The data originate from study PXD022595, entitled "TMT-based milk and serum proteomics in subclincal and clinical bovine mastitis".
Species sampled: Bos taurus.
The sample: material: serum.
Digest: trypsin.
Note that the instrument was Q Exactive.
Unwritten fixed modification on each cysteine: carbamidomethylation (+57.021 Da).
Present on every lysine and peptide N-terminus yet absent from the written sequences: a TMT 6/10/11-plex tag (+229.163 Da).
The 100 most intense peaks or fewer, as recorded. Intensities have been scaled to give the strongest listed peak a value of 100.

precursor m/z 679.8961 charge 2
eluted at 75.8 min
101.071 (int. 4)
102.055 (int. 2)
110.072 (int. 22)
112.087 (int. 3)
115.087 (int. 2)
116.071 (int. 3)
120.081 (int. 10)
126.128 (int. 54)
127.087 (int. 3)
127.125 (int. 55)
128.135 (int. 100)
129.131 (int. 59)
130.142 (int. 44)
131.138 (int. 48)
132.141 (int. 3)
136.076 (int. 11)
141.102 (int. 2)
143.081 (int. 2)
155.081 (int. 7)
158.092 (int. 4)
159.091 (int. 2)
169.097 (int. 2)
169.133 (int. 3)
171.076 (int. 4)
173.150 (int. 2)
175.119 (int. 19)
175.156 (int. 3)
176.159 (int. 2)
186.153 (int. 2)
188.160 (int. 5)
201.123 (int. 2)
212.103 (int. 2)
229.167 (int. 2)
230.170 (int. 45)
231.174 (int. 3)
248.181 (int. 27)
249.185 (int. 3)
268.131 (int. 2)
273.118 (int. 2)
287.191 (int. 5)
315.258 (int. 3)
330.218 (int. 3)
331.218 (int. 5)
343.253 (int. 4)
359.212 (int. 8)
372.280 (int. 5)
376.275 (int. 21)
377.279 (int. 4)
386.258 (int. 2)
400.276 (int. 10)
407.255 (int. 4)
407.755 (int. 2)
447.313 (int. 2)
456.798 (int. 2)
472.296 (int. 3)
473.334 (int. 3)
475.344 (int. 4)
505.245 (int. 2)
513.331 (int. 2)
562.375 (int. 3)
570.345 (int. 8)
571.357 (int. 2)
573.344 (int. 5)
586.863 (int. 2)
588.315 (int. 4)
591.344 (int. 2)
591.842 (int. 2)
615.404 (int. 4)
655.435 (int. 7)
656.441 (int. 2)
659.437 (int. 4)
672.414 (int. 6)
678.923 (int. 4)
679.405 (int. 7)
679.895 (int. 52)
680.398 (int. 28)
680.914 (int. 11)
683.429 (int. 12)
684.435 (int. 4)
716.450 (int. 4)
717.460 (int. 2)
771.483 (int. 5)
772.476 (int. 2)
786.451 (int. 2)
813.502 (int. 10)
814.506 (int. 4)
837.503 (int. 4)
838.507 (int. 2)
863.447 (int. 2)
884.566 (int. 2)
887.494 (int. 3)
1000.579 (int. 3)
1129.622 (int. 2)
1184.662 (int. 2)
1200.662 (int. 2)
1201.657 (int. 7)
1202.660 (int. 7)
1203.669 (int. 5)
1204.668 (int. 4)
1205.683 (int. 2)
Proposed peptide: ELTVVLGQDR 99%
Formula: C56[13C]4H104N15[15N]O19
Precursor error: +0.6 ppm
Backbone bonds with an ion: 7 of 9
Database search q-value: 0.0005
Species: Bos taurus
Peak assignments:
- 101.071: immonium Q
- 102.055: immonium E
- 112.087: immonium R-NH3
- 126.128: reporter ion
- 127.125: reporter ion
- 128.135: reporter ion
- 129.131: reporter ion
- 130.142: reporter ion
- 131.138: reporter ion
- 132.141: reporter ion isotope
- 158.092: y(1)-NH3+
- 175.119: y(1)+
- 230.170: tag ion
- 231.174: tag ion isotope
- 273.118: y(2)-NH3+
- 331.218: a(1)+
- 359.212: b(1)+
- 472.296: b(2)+
- 573.344: b(3)+
- 588.315: y(5)+
- 672.414: b(4)+
- 679.895: prec++
- 680.398: prec++ isotope
- 771.483: b(5)+
- 786.451: y(7)+
- 884.566: b(6)+
- 887.494: y(8)+
- 1000.579: y(9)+
- 1184.662: b(9)+